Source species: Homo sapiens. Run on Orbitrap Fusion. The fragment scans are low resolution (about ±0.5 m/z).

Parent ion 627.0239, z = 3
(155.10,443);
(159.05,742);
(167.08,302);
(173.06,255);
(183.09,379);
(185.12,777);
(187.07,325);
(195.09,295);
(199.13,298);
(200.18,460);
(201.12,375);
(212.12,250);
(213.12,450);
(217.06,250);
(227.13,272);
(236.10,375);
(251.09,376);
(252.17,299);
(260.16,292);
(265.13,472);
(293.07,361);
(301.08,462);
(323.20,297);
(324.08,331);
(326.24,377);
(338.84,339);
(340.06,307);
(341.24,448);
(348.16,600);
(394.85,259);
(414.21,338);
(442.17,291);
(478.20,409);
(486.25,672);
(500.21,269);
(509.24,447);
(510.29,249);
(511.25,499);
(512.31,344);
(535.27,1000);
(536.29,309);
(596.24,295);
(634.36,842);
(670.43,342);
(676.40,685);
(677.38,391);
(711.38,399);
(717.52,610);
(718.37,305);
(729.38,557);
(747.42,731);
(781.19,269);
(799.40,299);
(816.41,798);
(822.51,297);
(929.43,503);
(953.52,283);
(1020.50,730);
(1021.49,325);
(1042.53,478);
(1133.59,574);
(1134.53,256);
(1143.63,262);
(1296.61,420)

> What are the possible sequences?
VK[Label:13C(6)15N(2)]PLHYISWLVGHEGK[Label:13C(6)15N(2)]
Conf.: very strong, 99%
Close rivals: -

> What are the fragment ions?
535.27 -> y5+, 634.36 -> y6+, 159.05 -> imm(W), 747.42 -> y7+, 1020.50 -> y9+, 717.52 -> y12++, 1133.59 -> y10+, 511.25 -> y9++, 341.24 -> y3+, 155.10 -> y1+, 1296.61 -> y11+, 478.20 -> y4+, 236.10 -> b2+, 1021.49 -> y9+ 13C, 536.29 -> y5+ 13C, 167.08 -> b3++, 822.51 -> y14++, 323.20 -> y3-H2O+, 195.09 -> y2-NH3+, 1134.53 -> y10+ 13C, 212.12 -> y2+

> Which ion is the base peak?
The ion at m/z 535.27 is y5+, corresponding to the last 5 residues (GHEGK), charge 1+.

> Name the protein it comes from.
Nardilysin (NRDC, O43847), residues 455 to 470.

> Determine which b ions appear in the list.
b2 and b3.

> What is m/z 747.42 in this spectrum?
m/z 747.42 is labelled y7+, which refers to the last 7 residues (LVGHEGK), charge 1+.